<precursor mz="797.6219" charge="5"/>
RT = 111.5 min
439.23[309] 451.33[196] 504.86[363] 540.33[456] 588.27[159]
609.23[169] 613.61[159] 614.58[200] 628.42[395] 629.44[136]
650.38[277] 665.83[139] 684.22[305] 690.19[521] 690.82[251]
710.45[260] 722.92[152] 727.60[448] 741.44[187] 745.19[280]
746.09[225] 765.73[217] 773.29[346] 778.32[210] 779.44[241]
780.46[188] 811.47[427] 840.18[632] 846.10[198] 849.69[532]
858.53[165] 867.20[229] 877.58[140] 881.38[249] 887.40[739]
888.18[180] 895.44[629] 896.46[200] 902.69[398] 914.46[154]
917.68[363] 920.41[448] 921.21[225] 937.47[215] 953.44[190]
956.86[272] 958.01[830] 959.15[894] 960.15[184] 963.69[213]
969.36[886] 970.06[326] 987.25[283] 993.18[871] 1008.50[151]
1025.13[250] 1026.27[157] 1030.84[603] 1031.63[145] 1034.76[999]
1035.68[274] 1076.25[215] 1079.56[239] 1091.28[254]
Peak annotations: y6 at 628.42 | y14++ at 917.68 | y16++ +PH at 1034.76 | y16+++ at 690.19 | y17++ +L at 1091.28 | y19+++ +HL at 811.47 | y20+++ +D at 849.69 | y21+++ +L at 887.40 | y22+++ +V at 920.41 | y23+++ +F at 969.36 | y24+++ +A at 993.18 | y25+++ +L at 1030.84 | b5 at 895.44 | b6 +L at 1008.50 | b7 +A at 1079.56 | b12++ at 846.10 | b13++ +L at 902.69 | b14++ +L at 959.15 | b16++ +PH at 1076.25 | b4-H2O at 778.32 | y6 isotope at 629.44 | b5 isotope at 896.46
Putative IDs:
1. [TMTpro]-EDC[Carbamidomethyl]SVLAFVLDHLLPHTQNAEDK[TMTpro]DTPALAR, probability 99%
Modifications: a TMTpro tag on the N-terminus, carbamidomethylation on C3 and a TMTpro tag on K23 | Formula: C162[13C]14H281N43[15N]4O55S | Precursor mass error: +0.6 ppm | Explained intensity: 49% | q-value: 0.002 | From protein: E3 ubiquitin-protein ligase HUWE1 (HUWE1, Q7Z6Z7) | Neutral mass: 3983.073 Da | Residues whose order the peaks leave open: E1-V5, P15-H16, T17-D24, T25-R30

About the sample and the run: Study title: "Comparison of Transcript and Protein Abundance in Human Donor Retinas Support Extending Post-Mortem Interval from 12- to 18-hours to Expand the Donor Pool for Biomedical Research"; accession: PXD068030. The sample material stems from Homo sapiens. Recorded for this sample: material: retina (macular punch inferior to fovea); mixed in multiplex: post-mortem interval 12 h and 18 h, 7 donors; fraction: high pH fraction 33% acetonitrile. Proteins were proteolysed with trypsin. Peptides were fragmented with CID and the spectra were recorded on Orbitrap Eclipse. MS2 resolution: low (0.5 m/z tolerance).